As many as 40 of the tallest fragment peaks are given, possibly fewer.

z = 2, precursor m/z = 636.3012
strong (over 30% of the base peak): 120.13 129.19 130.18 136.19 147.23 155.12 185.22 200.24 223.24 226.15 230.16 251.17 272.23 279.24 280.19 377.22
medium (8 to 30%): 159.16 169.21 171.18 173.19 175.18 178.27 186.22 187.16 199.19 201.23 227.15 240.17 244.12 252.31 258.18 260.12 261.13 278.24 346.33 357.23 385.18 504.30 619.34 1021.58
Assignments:
* 223.24 = a2+
* 129.19 = y1-H2O+
* 251.17 = b2+
* 147.23 = y1+
* 261.13 = y2-NH3+
* 278.24 = y2+
* 504.30 = y4-NH3+
* 260.12 = y2-H2O+
* 1021.58 = y8+
* 346.33 = b3-H2O+
Sequence: HILEEENEMK
Posterior probability: 90%
PTMs: none | Formula: C53H86N14O20S | Calculated mass: 1270.5864 Da | Error: +1.2 ppm | Intensity explained: 32% | Bonds covered: 3 of 9 | Species: Apis mellifera | Neutral mass: 1270.588 Da | Order taken from the database: H1-I2, L3-E8

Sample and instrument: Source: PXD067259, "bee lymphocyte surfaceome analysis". The sample was prepared from Apis mellifera. The study maps the cell surface proteome (surfaceome) of honey bee hemocytes to catalogue proteins that mediate immune cell interactions. Hemocytes were shaved with trypsin to release surface peptides, which were analysed by shotgun proteomics alongside transcriptomics. Sample conditions: material: hemocytes; extract: cell-surface tryptic shaving peptides. Digestion enzyme: trypsin. Acquisition: HCD on Orbitrap Exploris 240. The fragment scans are low resolution (about ±0.5 m/z).